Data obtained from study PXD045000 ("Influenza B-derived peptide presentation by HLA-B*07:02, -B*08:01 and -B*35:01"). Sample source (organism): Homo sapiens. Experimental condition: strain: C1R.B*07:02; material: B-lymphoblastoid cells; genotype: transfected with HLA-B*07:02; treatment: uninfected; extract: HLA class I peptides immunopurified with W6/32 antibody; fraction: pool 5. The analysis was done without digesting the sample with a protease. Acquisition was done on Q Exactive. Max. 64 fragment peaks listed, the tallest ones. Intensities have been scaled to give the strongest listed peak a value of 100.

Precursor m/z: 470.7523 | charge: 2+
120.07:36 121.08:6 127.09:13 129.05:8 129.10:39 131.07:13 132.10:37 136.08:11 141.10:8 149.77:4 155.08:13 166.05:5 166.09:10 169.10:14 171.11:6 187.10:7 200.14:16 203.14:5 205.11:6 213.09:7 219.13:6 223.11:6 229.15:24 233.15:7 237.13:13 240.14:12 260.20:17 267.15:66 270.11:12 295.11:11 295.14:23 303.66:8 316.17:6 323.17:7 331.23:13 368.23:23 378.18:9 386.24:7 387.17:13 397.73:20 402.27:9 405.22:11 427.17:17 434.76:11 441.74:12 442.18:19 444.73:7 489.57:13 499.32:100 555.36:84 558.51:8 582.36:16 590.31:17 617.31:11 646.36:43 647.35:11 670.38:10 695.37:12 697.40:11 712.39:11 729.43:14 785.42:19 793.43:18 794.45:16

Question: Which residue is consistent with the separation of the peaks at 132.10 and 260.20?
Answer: The spacing of 128.10 matches lysine (K), whose residue mass is 128.09.

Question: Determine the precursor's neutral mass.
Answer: That works out to 939.490 Da: (m/z − 1.00728) × 2.

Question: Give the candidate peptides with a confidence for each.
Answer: FFM(ox)PAAKL, probability 99%

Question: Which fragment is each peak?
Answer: [(132.10, "y1"), (240.14, "int(PAA)"), (260.20, "y2"), (267.15, "a2"), (295.14, "b2"), (331.23, "y3"), (368.23, "int(PAAK)"), (378.18, "b3-CH4SO"), (387.17, "int(M(ox)PAA)"), (402.27, "y4"), (442.18, "b3"), (499.32, "y5"), (582.36, "y6-CH4SO"), (617.31, "b6-CH4SO"), (646.36, "y6"), (729.43, "y7-CH4SO"), (793.43, "y7")]

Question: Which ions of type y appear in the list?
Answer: y1, y2, y3, y4, y5, y6 and y7.

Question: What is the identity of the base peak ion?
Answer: The peak at m/z 499.32 is y5: the last 5 residues (PAAKL), charge 1+.